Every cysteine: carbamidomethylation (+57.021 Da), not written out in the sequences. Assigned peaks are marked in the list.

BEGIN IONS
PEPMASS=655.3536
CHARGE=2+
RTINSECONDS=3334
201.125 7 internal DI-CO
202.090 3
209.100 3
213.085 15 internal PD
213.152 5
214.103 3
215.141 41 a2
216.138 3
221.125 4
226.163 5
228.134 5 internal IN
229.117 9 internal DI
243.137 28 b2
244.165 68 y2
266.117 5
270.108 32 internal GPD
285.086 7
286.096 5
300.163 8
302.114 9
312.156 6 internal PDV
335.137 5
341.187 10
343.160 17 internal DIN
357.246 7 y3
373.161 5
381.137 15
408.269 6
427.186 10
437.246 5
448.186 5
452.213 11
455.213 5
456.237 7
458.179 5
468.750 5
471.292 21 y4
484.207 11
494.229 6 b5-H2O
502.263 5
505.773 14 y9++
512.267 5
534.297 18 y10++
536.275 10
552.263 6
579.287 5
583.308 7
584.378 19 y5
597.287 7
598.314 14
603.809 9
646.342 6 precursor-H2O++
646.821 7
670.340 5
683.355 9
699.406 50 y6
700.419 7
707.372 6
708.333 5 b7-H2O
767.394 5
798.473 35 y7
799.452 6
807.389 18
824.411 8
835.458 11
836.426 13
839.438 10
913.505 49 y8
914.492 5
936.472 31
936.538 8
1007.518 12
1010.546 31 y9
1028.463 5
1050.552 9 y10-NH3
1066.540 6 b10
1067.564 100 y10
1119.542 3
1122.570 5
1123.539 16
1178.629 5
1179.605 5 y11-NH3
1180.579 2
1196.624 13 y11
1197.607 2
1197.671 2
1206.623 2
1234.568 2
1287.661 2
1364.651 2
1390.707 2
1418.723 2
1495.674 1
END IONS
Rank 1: LEGPDVDINLPK
Match probability: 0.50
Other candidates: LEGPDVDLNLPK, 0.50
I/L variants: identical fragment masses.

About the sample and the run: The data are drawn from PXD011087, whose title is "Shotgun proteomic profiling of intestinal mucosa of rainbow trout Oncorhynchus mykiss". The sample is from Oncorhynchus mykiss. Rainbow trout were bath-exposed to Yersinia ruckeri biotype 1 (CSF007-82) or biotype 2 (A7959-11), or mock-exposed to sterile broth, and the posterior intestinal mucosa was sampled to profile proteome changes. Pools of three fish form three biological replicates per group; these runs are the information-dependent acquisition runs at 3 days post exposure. Posterior intestinal mucosa scraped, pooled from 3 fish, lysed in urea/thiourea/CHAPS buffer, FASP digestion with trypsin/Lys-C, iRT peptides spiked; microflow C18 LC on TripleTOF 5600+, information-dependent acquisition (Top-40) for library, SWATH for quantification. Sample conditions: material: posterior intestinal mucosa; treatment: Yersinia ruckeri biotype 1 (CSF007-82) bath exposure; time: 3 days post exposure; extract: FASP tryptic digest. Cleavage enzyme: trypsin. Instrument for these spectra: TripleTOF 5600.